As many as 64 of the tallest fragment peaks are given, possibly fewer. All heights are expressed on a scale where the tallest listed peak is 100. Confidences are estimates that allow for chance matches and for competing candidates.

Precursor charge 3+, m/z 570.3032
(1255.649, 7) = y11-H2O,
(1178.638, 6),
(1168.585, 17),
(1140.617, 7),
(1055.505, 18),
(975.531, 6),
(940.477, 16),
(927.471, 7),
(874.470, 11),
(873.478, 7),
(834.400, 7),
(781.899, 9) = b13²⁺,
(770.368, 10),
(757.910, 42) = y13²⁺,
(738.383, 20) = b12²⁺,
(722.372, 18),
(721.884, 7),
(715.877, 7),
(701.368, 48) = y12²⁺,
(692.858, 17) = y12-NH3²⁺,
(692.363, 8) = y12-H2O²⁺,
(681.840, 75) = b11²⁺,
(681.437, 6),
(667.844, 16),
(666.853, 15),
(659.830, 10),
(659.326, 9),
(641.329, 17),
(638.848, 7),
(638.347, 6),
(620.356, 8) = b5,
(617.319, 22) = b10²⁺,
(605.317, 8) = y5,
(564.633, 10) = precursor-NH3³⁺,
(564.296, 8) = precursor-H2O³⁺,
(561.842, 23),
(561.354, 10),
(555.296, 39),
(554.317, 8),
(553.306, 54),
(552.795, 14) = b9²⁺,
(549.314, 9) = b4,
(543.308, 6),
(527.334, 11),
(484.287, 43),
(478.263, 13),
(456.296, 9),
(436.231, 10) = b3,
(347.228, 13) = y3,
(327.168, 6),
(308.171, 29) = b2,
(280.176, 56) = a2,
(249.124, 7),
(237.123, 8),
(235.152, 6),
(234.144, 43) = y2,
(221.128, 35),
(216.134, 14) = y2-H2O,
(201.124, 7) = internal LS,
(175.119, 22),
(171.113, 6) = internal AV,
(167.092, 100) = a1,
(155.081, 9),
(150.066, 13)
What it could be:
1) H[+57.0215]IQLAVRNDEELSK | 0.75
2) [+57.0215]-HIQLAVRNDEELSK | 0.15
Precursor neutral mass: 1707.888 Da

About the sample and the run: The specimen is from Nicotiana benthamiana. Experimental condition: material: leaf; treatment: vehicle (DMSO). The enzyme used for digestion was trypsin. Acquisition details: instrument Q Exactive, fragmentation HCD.